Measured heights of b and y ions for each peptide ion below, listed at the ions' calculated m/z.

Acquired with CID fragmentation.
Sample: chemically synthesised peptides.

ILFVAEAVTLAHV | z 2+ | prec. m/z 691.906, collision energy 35
227.175 2 b2
255.145 3 y2
326.182 5 y3
355.713 1 y7(2+)
374.244 4 b3
439.266 10 y4
473.312 3 b4
540.314 17 y5
544.349 5 b5
578.822 7 y11(2+)
633.366 100 b12(2+)
635.364 10 y12(2+)
639.382 9 y6
673.392 31 b6
710.420 5 y7
744.429 7 b7
839.462 6 y8
843.497 14 b8
910.499 14 y9
944.545 6 b9
1009.568 5 y10
1057.629 2 b10
1128.666 6 b11
1156.636 10 y11

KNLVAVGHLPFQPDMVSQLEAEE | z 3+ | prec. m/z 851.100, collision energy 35
277.103 3 y2
348.140 6 y3
410.245 1 b8(2+)
455.298 2 b4
466.787 5 b9(2+)
477.183 5 y4
526.335 2 b5
588.848 16 b11(2+)
590.267 9 y5
625.403 5 b6
652.877 80 b12(2+)
701.404 3 b13(2+)
718.325 5 y6
758.917 49 b14(2+)
805.357 24 y7
819.484 2 b8
824.437 24 b15(2+)
873.972 91 b16(2+)
904.426 5 y8
917.488 14 b17(2+)
932.568 4 b9
963.949 8 y17(2+)
981.517 42 b18(2+)
1013.483 4 y18(2+)
1029.620 2 b10
1035.466 2 y9
1038.059 67 b19(2+)
1049.001 7 y19(2+)
1098.536 1 y20(2+)
1102.580 100 b20(2+)
1138.099 90 b21(2+)
1155.078 3 y21(2+)
1202.620 44 b22(2+)
1247.546 22 y11
1375.605 3 y12

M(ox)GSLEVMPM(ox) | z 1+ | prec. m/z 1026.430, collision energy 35
394.146 10 y3
405.180 2 b4
493.215 2 y4
534.223 4 b5
622.258 2 y5
633.291 18 b6
735.342 2 y6
764.332 100 b7
861.384 7 b8

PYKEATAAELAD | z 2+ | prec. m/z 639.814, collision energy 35
205.082 6 y2
261.123 8 b2
318.166 9 y3
389.218 10 b3
416.714 5 b8(2+)
447.209 10 y4
481.235 23 b9(2+)
509.756 9 y10(2+)
518.261 26 b4
537.777 87 b10(2+)
573.295 100 b11(2+)
589.298 30 b5
591.288 7 y11(2+)
690.330 38 y7
761.368 34 y8
832.420 36 b8
890.410 5 y9
961.463 34 b9
1018.505 15 y10
1074.547 21 b10
1145.584 1 b11
1181.568 4 y11

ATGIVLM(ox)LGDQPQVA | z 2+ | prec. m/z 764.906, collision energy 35
343.198 6 b4
414.235 46 y4
442.266 11 b5
542.293 9 y5
555.350 14 b6
657.320 11 y6
702.385 31 b7
714.342 29 y7
815.470 29 b8
827.426 23 y8
872.491 11 b9
974.461 17 y9
987.518 17 b10
1087.545 20 y10
1115.577 100 b11
1186.614 11 y11
1340.688 17 b13

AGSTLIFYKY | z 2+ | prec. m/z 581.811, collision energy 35
182.081 34 y1
216.098 2 b3
310.176 41 y2
317.146 2 b4
367.200 5 y5(2+)
423.742 4 y6(2+)
430.230 30 b5
473.239 45 y3
474.265 14 y7(2+)
491.274 40 b9(2+)
517.781 8 y8(2+)
543.314 93 b6
546.292 10 y9(2+)
620.308 73 y4
690.382 18 b7
733.392 66 y5
846.476 15 y6
853.445 39 b8
947.524 8 y7
981.540 100 b9
1034.556 4 y8
1091.577 1 y9

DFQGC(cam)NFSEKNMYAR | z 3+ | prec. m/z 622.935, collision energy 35
263.103 7 b2
391.161 5 b3
391.703 2 y6(2+)
409.219 5 y3
448.183 2 b4
456.224 2 y7(2+)
499.740 5 y8(2+)
540.260 4 y4
573.274 3 y9(2+)
607.251 5 b10(2+)
608.213 7 b5
630.296 3 y10(2+)
654.303 3 y5
664.272 2 b11(2+)
710.311 9 y11(2+)
722.256 2 b6
729.792 2 b12(2+)
738.822 100 y12(2+)
782.398 2 y6
802.851 61 y13(2+)
811.324 4 b13(2+)
846.843 1 b14(2+)
869.325 1 b7